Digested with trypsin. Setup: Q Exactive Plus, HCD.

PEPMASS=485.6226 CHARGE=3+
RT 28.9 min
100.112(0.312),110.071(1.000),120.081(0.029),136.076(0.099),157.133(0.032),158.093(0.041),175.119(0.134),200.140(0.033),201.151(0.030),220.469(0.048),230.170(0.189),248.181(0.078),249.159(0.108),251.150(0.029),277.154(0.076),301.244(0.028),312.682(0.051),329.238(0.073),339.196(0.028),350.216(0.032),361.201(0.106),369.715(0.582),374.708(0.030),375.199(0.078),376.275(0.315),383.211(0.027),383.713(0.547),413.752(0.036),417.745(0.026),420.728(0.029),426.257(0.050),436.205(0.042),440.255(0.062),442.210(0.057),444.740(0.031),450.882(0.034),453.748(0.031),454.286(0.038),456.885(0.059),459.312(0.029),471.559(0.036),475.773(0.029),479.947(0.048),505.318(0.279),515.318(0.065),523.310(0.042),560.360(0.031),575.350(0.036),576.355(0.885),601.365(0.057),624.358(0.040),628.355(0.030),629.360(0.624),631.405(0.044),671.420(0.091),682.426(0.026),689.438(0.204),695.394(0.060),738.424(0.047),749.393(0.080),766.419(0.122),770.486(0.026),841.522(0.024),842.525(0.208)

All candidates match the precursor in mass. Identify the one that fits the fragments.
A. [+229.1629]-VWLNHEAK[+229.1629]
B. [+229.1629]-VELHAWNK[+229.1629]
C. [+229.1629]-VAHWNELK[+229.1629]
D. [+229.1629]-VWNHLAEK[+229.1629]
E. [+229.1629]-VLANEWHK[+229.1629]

D, [+229.1629]-VWNHLAEK[+229.1629].

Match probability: 0.99
Ion assignments:
y1: 376.275
y2: 505.318
y3: 576.355
y4: 689.438
y5^2: 413.752
b1: 329.238
b2: 515.318
b3: 629.360
b4: 766.419
b4^2: 383.713
b5^2: 440.255
b6^2: 475.773
b4-17: 749.393
b4-18^2: 374.708
b4-17^2: 375.199
a1: 301.244
a3: 601.365
a4: 738.424
parent-17^3: 479.947
internal HL: 251.150
imm H: 110.071
cleaved tag: 230.170